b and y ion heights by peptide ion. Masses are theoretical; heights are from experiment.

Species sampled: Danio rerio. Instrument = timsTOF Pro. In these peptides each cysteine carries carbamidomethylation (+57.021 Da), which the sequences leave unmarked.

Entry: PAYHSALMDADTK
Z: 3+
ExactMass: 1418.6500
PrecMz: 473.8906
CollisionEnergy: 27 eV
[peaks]
235.1133/70% (b4^2)
248.1605/100% (y2)
278.6294/49% (b5^2)
314.1479/59% (b6^2)
332.1605/38% (b3)
363.1874/37% (y3)
370.6899/40% (b7^2)
397.1917/92% (y7^2)
434.2245/37% (y4)
436.2102/43% (b8^2)
469.2194/72% (b4)
493.7237/87% (b9^2)
529.2422/59% (b10^2)
544.7557/42% (y10^2)
549.2515/89% (y5)
556.2514/26% (b5)
586.7557/23% (b11^2)
626.2874/37% (y11^2)
627.2885/46% (b6)
637.2795/13% (b12^2)
661.8059/40% (y12^2)
680.2920/98% (y6)
740.3726/83% (b7)
793.3760/18% (y7)
864.4131/41% (y8)
871.4131/32% (b8)
951.4452/22% (y9)
986.4400/10% (b9)

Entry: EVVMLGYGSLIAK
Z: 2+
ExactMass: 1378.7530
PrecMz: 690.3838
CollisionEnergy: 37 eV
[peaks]
229.1183/19% (b2)
328.1867/27% (b3)
331.2340/6% (y3)
444.3181/8% (y4)
459.2272/10% (b4)
531.3501/20% (y5)
572.3112/6% (b5)
588.3715/47% (y6)
629.3327/3% (b6)
751.4349/33% (y7)
792.3961/8% (b7)
808.4564/100% (y8)
921.5404/49% (y9)
1052.5809/29% (y10)
1151.6493/8% (y11)

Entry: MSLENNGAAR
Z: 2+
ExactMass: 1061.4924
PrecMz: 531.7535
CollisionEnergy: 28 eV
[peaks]
317.1932/63% (y3)
374.2146/69% (y4)
461.2065/12% (b4)
488.2576/9% (y5)
602.3005/100% (y6)
731.3431/49% (y7)
844.4272/69% (y8)
931.4592/24% (y9)

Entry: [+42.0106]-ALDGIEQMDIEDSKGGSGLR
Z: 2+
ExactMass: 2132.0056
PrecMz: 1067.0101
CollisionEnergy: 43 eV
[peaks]
342.1660/14% (b3)
345.2245/39% (y3)
399.1874/58% (b4)
432.2565/32% (y4)
489.2780/54% (y5)
512.2715/64% (b5)
546.2994/24% (y6)
641.3141/21% (b6)
674.3944/46% (y7)
761.4265/100% (y8)
769.3727/61% (b7)
876.4534/66% (y9)
900.4131/17% (b8)
1005.4960/43% (y10)
1118.5801/16% (y11)